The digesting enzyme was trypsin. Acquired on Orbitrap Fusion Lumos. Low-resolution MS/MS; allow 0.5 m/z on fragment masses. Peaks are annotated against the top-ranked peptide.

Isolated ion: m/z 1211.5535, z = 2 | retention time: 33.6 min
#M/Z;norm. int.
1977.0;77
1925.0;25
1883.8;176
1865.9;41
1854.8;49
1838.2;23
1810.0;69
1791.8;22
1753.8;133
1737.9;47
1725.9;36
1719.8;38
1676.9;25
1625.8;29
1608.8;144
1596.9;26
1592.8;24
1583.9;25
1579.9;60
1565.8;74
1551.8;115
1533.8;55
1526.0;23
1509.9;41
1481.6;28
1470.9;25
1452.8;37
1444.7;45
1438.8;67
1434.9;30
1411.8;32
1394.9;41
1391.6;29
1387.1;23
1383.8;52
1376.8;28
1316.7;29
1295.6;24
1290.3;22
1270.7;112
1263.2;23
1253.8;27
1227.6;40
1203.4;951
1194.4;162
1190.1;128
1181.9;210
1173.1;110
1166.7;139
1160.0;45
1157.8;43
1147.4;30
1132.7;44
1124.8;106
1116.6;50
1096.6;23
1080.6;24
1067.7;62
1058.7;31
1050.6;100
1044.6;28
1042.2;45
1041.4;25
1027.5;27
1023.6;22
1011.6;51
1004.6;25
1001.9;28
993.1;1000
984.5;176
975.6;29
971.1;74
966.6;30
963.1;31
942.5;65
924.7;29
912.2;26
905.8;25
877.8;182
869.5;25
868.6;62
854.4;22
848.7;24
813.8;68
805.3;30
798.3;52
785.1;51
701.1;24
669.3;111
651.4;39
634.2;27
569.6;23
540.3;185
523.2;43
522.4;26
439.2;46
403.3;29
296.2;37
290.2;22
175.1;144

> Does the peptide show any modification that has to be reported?
Yes. Mods: carbamidomethylation on C1.

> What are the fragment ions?
175.1 (y1), 290.2 (y2), 296.2 (a2), 403.3 (y3), 439.2 (b3), 540.3 (y4), 669.3 (y5 or b5), 785.1 (y12^2+), 798.3 (y6), 854.4 (b7), 877.8 (y14^2+ or b14^2+), 984.5 (y7), 1124.8 (b18^2+), 1203.4 (prec-17^2+), 1270.7 (y9-17), 1438.8 (b12), 1551.8 (y12-17), 1608.8 (y13-17), 1625.8 (y13), 1753.8 (b14), 1854.8 (a15)

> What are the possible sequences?
C[Carbamidomethyl]YDTEQGPAIFRWEEHLDR
Reliability: very high

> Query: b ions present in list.
b3, b7, b12, b14 and b18.

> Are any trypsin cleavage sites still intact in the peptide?
1, namely after R12.

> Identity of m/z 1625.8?
The ion at m/z 1625.8 is y13, corresponding to the last 13 residues (GPAIFRWEEHLDR), charge 1+.

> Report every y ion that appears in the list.
y1, y2, y3, y4, y6, y7, y12 and y13.